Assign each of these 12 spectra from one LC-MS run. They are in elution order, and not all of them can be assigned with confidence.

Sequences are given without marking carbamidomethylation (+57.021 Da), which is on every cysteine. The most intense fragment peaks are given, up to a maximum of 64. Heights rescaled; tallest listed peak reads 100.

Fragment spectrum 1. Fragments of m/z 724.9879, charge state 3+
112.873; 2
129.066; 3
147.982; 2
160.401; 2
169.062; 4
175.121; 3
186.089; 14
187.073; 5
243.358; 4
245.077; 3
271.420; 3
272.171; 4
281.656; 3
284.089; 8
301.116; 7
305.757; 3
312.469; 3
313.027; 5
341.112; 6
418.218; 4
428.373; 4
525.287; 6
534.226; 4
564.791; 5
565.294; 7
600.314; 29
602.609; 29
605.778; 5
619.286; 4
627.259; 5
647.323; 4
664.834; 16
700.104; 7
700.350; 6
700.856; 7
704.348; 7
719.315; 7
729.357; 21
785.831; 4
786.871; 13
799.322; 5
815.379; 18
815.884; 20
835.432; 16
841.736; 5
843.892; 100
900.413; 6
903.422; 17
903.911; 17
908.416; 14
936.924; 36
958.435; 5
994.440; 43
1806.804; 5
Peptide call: ANDGEGGDEEAGTEEAVPRRN (prob. 99%)
Source protein: Cdc42 effector protein 4 (CDC42EP4, Q9H3Q1) | Taxon: Homo sapiens
Assigned peaks: 129.066 [AG internal] | 169.062 [b2-NH3] | 186.089 [b2] | 187.073 [GE internal] | 245.077 [DE internal] | 284.089 [b3-NH3] | 301.116 [b3] | 341.112 [b4-NH3] | 525.287 [y4-NH3] | 564.791 [y10²⁺] | 565.294 [y10²⁺ 13C] | 600.314 [y11²⁺] | 664.834 [y12²⁺] | 719.315 [parent-NH3³⁺] | 729.357 [y13²⁺] | 786.871 [y14²⁺] | 815.379 [y15²⁺] | 815.884 [y15²⁺ 13C] | 843.892 [y16²⁺] | 908.416 [y17²⁺] | 936.924 [y18²⁺] | 994.440 [y19²⁺]

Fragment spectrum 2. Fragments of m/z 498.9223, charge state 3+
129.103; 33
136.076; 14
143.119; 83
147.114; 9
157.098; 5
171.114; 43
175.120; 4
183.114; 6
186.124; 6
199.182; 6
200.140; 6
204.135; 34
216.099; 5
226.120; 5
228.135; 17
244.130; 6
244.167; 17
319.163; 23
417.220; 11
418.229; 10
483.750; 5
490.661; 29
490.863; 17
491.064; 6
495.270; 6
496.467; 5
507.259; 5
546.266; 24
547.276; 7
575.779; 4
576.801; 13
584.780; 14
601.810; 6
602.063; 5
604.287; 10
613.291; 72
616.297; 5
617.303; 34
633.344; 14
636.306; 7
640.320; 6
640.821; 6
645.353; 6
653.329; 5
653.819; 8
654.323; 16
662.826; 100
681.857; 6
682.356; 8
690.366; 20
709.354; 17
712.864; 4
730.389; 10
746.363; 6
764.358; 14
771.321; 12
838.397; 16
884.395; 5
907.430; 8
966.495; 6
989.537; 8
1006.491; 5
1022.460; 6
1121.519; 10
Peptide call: AVVGSDKEYQVN(deam)GK (prob. 99%)
Source protein: Neuronal-specific septin-3 (SEPTIN3, Q9UH03) | Taxon: Homo sapiens
Assigned peaks: 129.103 [y1-H2O] | 136.076 [imm(Y)] | 143.119 [a2] | 147.114 [y1] | 157.098 [VG internal] | 171.114 [b2] | 186.124 [y2-H2O] | 200.140 [QV-CO internal] | 204.135 [y2] | 228.135 [QV internal] | 244.130 [DK internal] | 319.163 [y3] | 418.229 [y4] | 483.750 [y8²⁺] | 575.779 [y10-H2O²⁺] | 584.780 [y10²⁺] | 604.287 [y11-H2O²⁺] | 613.291 [y11²⁺] | 653.819 [y12-H2O²⁺] | 662.826 [y12²⁺] | 709.354 [y6] | 838.397 [y7] | 966.495 [y8]

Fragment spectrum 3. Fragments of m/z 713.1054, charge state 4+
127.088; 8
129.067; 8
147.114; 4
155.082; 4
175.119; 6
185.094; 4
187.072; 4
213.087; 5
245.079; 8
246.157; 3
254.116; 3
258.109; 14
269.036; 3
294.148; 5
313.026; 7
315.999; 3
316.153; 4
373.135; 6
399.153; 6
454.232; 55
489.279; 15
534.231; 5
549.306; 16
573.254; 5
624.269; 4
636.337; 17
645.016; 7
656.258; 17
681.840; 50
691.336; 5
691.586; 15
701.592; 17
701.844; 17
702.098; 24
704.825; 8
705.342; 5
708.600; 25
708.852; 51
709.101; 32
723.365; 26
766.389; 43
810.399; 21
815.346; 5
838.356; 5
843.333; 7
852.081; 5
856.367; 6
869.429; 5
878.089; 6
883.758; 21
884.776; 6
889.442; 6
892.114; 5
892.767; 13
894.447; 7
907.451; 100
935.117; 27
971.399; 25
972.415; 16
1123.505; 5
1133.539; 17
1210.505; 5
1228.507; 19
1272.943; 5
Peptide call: LSYPQTDVFLVCFSVVSPSSFENVK (prob. 60%)
Assigned peaks: 147.114 [y1] | 316.153 [TDV internal] | 454.232 [y8²⁺] | 636.337 [y5] | 705.342 [y13-NH3²⁺] | 708.600 [parent-H2O⁴⁺] | 708.852 [parent-NH3⁴⁺] | 709.101 [parent-NH3⁴⁺ 13C] | 723.365 [y6] | 810.399 [y7] | 889.442 [y8-H2O] | 907.451 [y8]

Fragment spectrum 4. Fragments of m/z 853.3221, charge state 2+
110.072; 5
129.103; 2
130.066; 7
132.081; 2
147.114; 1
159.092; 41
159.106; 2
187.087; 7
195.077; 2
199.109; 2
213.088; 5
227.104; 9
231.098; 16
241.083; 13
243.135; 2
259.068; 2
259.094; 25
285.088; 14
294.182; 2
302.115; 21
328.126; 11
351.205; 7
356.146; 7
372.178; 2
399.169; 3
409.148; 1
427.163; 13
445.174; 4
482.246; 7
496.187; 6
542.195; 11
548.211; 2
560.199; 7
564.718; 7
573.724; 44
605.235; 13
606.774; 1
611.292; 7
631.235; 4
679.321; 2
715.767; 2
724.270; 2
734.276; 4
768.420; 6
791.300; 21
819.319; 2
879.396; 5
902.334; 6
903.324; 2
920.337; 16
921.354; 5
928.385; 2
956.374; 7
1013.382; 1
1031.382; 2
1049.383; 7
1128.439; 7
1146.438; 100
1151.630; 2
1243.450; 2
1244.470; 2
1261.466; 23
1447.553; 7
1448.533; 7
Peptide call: EEWDPEEGEGGYHGD (prob. 99%)
Source protein: Cdc42 effector protein 4 (CDC42EP4, Q9H3Q1) | Taxon: Homo sapiens
Assigned peaks: 110.072 [imm(H)] | 159.092 [imm(W)] | 199.109 [PE-CO internal] | 213.088 [DP internal] | 227.104 [PE internal] | 231.098 [a2] | 241.083 [b2-H2O] | 259.094 [b2] | 302.115 [WD internal] | 328.126 [y3] | 356.146 [PEE internal] | 399.169 [WDP internal] | 427.163 [b3-H2O] | 445.174 [b3] | 542.195 [b4-H2O] | 548.211 [y5] | 560.199 [b4] | 564.718 [y11-H2O²⁺] | 573.724 [y11²⁺] | 605.235 [y6] | 631.235 [y12²⁺] | 724.270 [y13²⁺] | 734.276 [y7] | 791.300 [y8] | 902.334 [y9-H2O] | 920.337 [y9] | 1031.382 [y10-H2O] | 1049.383 [y10] | 1128.439 [y11-H2O] | 1146.438 [y11] | 1243.450 [y12-H2O] | 1261.466 [y12] | 1447.553 [y13]

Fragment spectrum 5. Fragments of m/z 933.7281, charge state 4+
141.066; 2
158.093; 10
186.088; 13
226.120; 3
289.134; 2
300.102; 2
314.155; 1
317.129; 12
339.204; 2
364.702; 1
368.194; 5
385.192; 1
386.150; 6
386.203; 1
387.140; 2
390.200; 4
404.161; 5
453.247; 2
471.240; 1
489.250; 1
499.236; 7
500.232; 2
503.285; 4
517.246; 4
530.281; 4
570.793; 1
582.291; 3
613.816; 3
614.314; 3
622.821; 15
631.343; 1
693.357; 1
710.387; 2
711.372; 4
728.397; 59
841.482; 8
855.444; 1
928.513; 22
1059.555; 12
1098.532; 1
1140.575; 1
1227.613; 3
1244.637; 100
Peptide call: (carb)-RGEREQRDMLGSLRDSALFVKNAMSLPQLNEK (prob. 90%)
Source protein: Cdc42 effector protein 4 (CDC42EP4, Q9H3Q1) | Taxon: Homo sapiens
Assigned peaks: 158.093 [NA-CO internal] | 186.088 [NA internal] | 226.120 [PQ internal] | 317.129 [NAM internal] | 339.204 [LPQ internal] | 364.702 [y6²⁺] | 390.200 [y3] | 404.161 [NAMS internal] | 453.247 [PQLN internal] | 503.285 [y4] | 530.281 [y9²⁺] | 582.291 [PQLNE internal] | 613.816 [y11-H2O²⁺] | 614.314 [y5-NH3] | 622.821 [y11²⁺] | 631.343 [y5] | 710.387 [y6-H2O] | 711.372 [y6-NH3] | 728.397 [y6] | 841.482 [y7] | 855.444 [b14-H2O²⁺] | 928.513 [y8] | 1059.555 [y9] | 1227.613 [y11-NH3] | 1244.637 [y11]

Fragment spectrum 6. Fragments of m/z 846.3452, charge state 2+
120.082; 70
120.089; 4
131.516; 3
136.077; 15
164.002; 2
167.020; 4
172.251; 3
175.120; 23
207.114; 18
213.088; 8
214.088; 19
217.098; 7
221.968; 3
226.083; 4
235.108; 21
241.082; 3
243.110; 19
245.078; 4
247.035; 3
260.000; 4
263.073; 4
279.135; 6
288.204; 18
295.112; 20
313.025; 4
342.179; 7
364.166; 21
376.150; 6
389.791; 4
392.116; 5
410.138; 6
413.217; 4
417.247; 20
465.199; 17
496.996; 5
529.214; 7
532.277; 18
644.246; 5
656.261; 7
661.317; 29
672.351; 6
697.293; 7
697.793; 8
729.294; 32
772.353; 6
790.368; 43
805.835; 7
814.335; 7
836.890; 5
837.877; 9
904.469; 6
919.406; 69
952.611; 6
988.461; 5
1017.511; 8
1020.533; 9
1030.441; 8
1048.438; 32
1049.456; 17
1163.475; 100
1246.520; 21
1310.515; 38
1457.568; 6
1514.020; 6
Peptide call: FSFM(ox)DEEEEDEIR (prob. 99%)
Source protein: Cdc42 effector protein 4 (CDC42EP4, Q9H3Q1) | Taxon: Homo sapiens
Assigned peaks: 120.082 [imm(F)] | 175.120 [y1] | 207.114 [a2] | 217.098 [b2-H2O] | 235.108 [b2] | 245.078 [DE internal] | 263.073 [M(ox)D internal] | 288.204 [y2] | 295.112 [FM(ox) internal] | 364.166 [b3-H2O] | 392.116 [M(ox)DE internal] | 410.138 [FM(ox)D internal] | 417.247 [y3] | 529.214 [b4] | 532.277 [y4] | 644.246 [b5] | 661.317 [y5] | 697.293 [y11-CH4SO²⁺] | 697.793 [y11-CH4SO²⁺ 13C] | 729.294 [y11²⁺] | 772.353 [y6-H2O] | 790.368 [y6] | 919.406 [y7] | 1030.441 [y8-H2O] | 1048.438 [y8] | 1163.475 [y9] | 1246.520 [y10-CH4SO] | 1310.515 [y10] | 1457.568 [y11]

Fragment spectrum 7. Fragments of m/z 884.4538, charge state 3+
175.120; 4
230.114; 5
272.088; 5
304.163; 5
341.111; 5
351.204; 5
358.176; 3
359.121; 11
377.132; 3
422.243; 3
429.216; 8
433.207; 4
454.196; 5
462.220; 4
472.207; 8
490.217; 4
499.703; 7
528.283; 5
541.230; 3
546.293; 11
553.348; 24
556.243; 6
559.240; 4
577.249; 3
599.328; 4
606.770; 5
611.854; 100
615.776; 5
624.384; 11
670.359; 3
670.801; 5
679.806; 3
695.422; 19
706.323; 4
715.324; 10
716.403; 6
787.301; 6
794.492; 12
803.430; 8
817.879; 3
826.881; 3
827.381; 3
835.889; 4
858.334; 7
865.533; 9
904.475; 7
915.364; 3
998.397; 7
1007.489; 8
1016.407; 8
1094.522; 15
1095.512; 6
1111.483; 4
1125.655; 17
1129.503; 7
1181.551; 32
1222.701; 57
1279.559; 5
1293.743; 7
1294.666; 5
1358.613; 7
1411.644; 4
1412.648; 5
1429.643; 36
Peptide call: GYHGDEGAAGTITQAPPYAVAAPPLAR (prob. 99%)
Source protein: Cdc42 effector protein 4 (CDC42EP4, Q9H3Q1) | Taxon: Homo sapiens
Assigned peaks: 175.120 [y1] | 230.114 [TQ internal] | 358.176 [PPY internal] | 359.121 [GDEG internal] | 429.216 [APPY internal] | 499.703 [b11-H2O²⁺] | 528.283 [PPYAV internal] | 553.348 [y5] | 556.243 [b12-H2O²⁺] | 606.770 [b13-H2O²⁺] | 611.854 [y12²⁺] | 615.776 [b13²⁺] | 624.384 [y6] | 670.801 [b14-H2O²⁺] | 679.806 [b14²⁺] | 695.422 [y7] | 706.323 [b15-H2O²⁺] | 715.324 [b15²⁺] | 787.301 [b8] | 794.492 [y8] | 865.533 [y9] | 915.364 [b10] | 998.397 [b11-H2O] | 1016.407 [b11] | 1111.483 [b12-H2O] | 1125.655 [y11] | 1129.503 [b12] | 1222.701 [y12] | 1293.743 [y13] | 1358.613 [b14] | 1429.643 [b15]

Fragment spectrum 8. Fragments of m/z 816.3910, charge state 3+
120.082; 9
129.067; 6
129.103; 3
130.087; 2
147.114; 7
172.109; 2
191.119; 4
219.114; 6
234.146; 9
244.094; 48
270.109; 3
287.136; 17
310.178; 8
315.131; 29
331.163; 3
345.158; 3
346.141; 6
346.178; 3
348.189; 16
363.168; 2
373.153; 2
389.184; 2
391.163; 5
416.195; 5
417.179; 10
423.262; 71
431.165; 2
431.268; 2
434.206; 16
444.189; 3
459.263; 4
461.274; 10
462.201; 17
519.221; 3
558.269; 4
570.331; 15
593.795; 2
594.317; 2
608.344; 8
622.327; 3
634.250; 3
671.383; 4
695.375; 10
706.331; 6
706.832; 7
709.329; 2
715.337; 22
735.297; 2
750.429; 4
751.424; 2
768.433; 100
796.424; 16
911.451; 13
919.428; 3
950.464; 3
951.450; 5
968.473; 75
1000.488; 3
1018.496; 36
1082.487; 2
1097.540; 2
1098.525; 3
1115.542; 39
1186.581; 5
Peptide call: (carb)-RHTMHVGRAGDAFGDTSFLNSK (prob. 90%)
Source protein: Cdc42 effector protein 4 (CDC42EP4, Q9H3Q1) | Taxon: Homo sapiens
Assigned peaks: 120.082 [imm(F)] | 129.067 [AG internal] | 129.103 [y1-H2O] | 130.087 [y1-NH3] | 147.114 [y1] | 191.119 [AF-CO internal] | 219.114 [AF internal] | 234.146 [y2] | 244.094 [AGD internal] | 315.131 [AGDA internal] | 331.163 [y3-NH3] | 348.189 [y3] | 391.163 [GDAF internal] | 461.274 [y4] | 593.795 [y11²⁺] | 608.344 [y5] | 695.375 [y6] | 706.331 [b5] | 715.337 [y14²⁺] | 796.424 [y7] | 911.451 [y8] | 950.464 [y9-H2O] | 951.450 [y9-NH3] | 968.473 [y9] | 1097.540 [y10-H2O] | 1098.525 [y10-NH3] | 1115.542 [y10] | 1186.581 [y11]

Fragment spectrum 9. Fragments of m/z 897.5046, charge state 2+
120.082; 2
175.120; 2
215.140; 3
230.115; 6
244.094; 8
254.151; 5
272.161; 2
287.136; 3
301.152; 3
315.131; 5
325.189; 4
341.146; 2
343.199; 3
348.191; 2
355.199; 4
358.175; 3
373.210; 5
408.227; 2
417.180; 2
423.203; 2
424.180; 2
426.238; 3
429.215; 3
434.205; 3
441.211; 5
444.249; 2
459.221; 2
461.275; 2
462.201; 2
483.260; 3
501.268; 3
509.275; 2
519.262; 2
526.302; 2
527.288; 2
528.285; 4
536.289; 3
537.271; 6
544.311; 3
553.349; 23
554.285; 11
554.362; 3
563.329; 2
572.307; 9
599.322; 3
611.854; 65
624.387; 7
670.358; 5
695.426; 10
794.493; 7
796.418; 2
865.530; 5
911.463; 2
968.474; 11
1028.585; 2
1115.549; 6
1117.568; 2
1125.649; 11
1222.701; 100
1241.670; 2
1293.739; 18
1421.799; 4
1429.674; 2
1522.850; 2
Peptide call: GTITQAPPYAVAAPPLAR (prob. 99%)
Source protein: Cdc42 effector protein 4 (CDC42EP4, Q9H3Q1) | Taxon: Homo sapiens
Assigned peaks: 175.120 [y1] | 215.140 [TI internal] | 230.115 [TQ internal] | 254.151 [b3-H2O] | 272.161 [b3] | 301.152 [TQA internal] | 325.189 [ITQ-H2O internal] | 343.199 [ITQ internal] | 355.199 [b4-H2O] | 373.210 [b4] | 429.215 [APPY internal] | 444.249 [TITQ internal] | 483.260 [b5-H2O] | 501.268 [b5] | 528.285 [PPYAV internal] | 544.311 [a6] | 553.349 [y5] | 563.329 [y11²⁺] | 572.307 [b6] | 599.322 [PPYAVA internal] | 611.854 [y12²⁺] | 624.387 [y6] | 695.426 [y7] | 794.493 [y8] | 865.530 [y9] | 911.463 [b9-H2O] | 1028.585 [y10] | 1125.649 [y11] | 1222.701 [y12] | 1241.670 [b13] | 1293.739 [y13] | 1421.799 [y14] | 1522.850 [y15]

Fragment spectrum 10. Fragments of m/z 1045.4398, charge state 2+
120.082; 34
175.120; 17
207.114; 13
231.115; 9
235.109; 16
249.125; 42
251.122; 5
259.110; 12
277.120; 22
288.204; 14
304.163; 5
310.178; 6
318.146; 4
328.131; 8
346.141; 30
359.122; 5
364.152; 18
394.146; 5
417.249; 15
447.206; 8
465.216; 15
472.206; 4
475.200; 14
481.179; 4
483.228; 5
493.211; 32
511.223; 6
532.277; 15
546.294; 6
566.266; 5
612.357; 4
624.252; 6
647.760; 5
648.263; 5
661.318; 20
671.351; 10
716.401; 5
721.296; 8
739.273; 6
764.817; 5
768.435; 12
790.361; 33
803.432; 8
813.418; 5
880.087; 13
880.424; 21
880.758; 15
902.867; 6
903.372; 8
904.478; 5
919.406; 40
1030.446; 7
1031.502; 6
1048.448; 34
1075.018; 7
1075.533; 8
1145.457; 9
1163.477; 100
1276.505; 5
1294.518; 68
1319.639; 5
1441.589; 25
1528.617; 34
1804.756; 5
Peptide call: (ac)-DKEFSFMDEEEEDEIR (prob. 98%)
Source protein: Cdc42 effector protein 4 (CDC42EP4, Q9H3Q1) | Taxon: Homo sapiens
Assigned peaks: 120.082 [imm(F)] | 175.120 [y1] | 207.114 [FS-CO internal] | 235.109 [FS internal] | 249.125 [EF-CO internal] | 259.110 [EF-H2O internal] | 277.120 [EF internal] | 288.204 [y2] | 346.141 [EFS-H2O internal] | 364.152 [EFS internal] | 394.146 [FMD internal] | 417.249 [y3] | 481.179 [SFMD internal] | 511.223 [EFSF internal] | 532.277 [y4] | 647.760 [y10²⁺] | 648.263 [y10²⁺ 13C] | 661.318 [y5] | 721.296 [y11²⁺] | 764.817 [y12²⁺] | 790.361 [y6] | 902.867 [y14²⁺] | 903.372 [y14²⁺ 13C] | 919.406 [y7] | 1030.446 [y8-H2O] | 1048.448 [y8] | 1145.457 [y9-H2O] | 1163.477 [y9] | 1276.505 [y10-H2O] | 1294.518 [y10] | 1441.589 [y11] | 1528.617 [y12]

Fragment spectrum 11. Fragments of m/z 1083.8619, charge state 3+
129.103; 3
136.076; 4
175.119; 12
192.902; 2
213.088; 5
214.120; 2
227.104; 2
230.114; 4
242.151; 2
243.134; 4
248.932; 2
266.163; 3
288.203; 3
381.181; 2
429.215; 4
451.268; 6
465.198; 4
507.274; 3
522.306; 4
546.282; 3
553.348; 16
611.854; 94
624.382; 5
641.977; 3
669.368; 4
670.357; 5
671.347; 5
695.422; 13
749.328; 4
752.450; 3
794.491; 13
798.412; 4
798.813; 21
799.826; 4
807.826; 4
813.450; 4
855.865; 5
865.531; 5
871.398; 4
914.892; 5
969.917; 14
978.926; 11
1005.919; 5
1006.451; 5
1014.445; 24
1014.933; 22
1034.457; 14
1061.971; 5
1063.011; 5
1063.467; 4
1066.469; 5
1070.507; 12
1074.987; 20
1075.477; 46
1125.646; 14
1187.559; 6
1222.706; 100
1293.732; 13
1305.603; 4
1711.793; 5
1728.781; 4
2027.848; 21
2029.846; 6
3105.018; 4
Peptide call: PEEGEGGYHGDEGAAGTITQAPPYAVAAPPLAR (prob. 90%)
Source protein: Cdc42 effector protein 4 (CDC42EP4, Q9H3Q1) | Taxon: Homo sapiens
Assigned peaks: 136.076 [imm(Y)] | 175.119 [y1] | 227.104 [b2] | 230.114 [TQ internal] | 242.151 [AVA internal] | 429.215 [APPY internal] | 553.348 [y5] | 611.854 [y12²⁺] | 624.382 [y6] | 695.422 [y7] | 794.491 [y8] | 798.813 [b17-H2O²⁺] | 807.826 [b17²⁺] | 865.531 [y9] | 914.892 [b19²⁺] | 969.917 [b20-H2O²⁺] | 978.926 [b20²⁺] | 1005.919 [b21-NH3²⁺] | 1014.445 [b21²⁺] | 1125.646 [y11] | 1222.706 [y12] | 1293.732 [y13] | 2027.848 [b21]

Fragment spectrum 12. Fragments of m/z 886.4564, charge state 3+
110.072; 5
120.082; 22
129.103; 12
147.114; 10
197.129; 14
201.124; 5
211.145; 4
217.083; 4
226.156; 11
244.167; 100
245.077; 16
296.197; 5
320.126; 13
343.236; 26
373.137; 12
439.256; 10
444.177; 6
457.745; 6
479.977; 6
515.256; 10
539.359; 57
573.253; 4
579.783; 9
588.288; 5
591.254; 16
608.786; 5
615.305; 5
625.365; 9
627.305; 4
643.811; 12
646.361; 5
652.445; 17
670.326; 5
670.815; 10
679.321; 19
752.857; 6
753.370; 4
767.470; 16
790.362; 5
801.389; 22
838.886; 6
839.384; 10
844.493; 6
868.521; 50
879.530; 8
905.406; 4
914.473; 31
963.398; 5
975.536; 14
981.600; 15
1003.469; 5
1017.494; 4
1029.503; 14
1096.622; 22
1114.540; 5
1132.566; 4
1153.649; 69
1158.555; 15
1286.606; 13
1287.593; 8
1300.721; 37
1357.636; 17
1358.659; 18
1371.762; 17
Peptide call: GPHSPDPLLDEQAFGDLTDLPVVPK (prob. 99%)
Source protein: Cdc42 effector protein 4 (CDC42EP4, Q9H3Q1) | Taxon: Homo sapiens
Assigned peaks: 110.072 [imm(H)] | 120.082 [imm(F)] | 129.103 [y1-H2O] | 147.114 [y1] | 197.129 [PV internal] | 211.145 [PL internal] | 217.083 [TD internal] | 226.156 [y2-H2O] | 244.167 [y2] | 245.077 [DE internal] | 296.197 [PVV internal] | 320.126 [FGD internal] | 343.236 [y3] | 373.137 [DEQ internal] | 439.256 [DPLL internal] | 444.177 [DEQA internal] | 457.745 [b9²⁺] | 515.256 [b10²⁺] | 539.359 [y5] | 573.253 [b6-H2O] | 579.783 [b11²⁺] | 591.254 [b6] | 643.811 [b12²⁺] | 652.445 [y6] | 670.326 [b13-H2O²⁺] | 670.815 [b13-NH3²⁺] | 679.321 [b13²⁺] | 752.857 [b14²⁺] | 767.470 [y7] | 801.389 [b8] | 838.886 [b16²⁺] | 839.384 [b16²⁺ 13C] | 868.521 [y8] | 914.473 [b9] | 981.600 [y9] | 1003.469 [b19²⁺] | 1029.503 [b10] | 1096.622 [y10] | 1153.649 [y11] | 1158.555 [b11] | 1286.606 [b12] | 1300.721 [y12] | 1357.636 [b13] | 1371.762 [y13]

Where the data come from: Sample from Homo sapiens. Fragmentation was carried out by HCD.